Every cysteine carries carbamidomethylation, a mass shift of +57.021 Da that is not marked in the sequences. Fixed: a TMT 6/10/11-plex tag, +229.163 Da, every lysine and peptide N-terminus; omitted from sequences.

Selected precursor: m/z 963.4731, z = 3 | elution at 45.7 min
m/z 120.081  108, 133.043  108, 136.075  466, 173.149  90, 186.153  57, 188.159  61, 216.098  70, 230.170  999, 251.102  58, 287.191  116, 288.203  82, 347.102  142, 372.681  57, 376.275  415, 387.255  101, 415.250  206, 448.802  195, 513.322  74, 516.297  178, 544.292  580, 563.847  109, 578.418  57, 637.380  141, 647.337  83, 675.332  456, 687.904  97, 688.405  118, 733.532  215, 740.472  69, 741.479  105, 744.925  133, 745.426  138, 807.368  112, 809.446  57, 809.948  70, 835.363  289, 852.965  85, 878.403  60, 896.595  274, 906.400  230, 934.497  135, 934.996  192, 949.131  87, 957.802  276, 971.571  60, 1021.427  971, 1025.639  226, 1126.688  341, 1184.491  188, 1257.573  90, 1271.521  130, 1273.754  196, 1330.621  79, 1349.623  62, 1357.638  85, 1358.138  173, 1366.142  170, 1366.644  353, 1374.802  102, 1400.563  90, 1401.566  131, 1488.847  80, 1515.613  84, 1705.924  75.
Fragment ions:
120.081 immonium F
133.043 immonium C(cam)
136.075 immonium Y
216.098 int NT
230.170 intact tag
251.102 int YS
287.191 b1
347.102 int CAD
376.275 y1
387.255 a2
415.250 b2
448.802 y3++
513.322 y4++
516.297 a3
544.292 b3
563.847 y5++
637.380 y6++
647.337 a4
675.332 b4
687.904 y7++
688.405 y7++ iso1
733.532 y2
744.925 y8++
745.426 y8++ iso1
807.368 a5
809.446 y9++
809.948 y9++ iso1
835.363 b5
852.965 y10++
878.403 a6
896.595 y3
906.400 b6
934.497 y11++
934.996 y11++ iso1
957.802 parent-NH3+++
1021.427 b7
1025.639 y4
1126.688 y5
1184.491 b8
1271.521 b9
1273.754 y6
1374.802 y7
1400.563 b10
1401.566 b10 iso1
1488.847 y8
Putative IDs:
- GQEMCADYSENTFTEYKK (firm, 99%)
Modifications: only the fixed ones; Theoretical neutral mass: 2887.3977 Da; Matched intensity: 83%; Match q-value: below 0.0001; Taxon: Mus musculus; Observed mass: 2887.397 Da; Stretches of unproven order: none

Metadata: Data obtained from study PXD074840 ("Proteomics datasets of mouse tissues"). Origin (species): Mus musculus. Experimental condition: strain: C57BL/6N; sex: male and female mixed in TMT set. Protease for the digest: trypsin. Acquisition details: instrument Orbitrap Exploris 240, fragmentation HCD.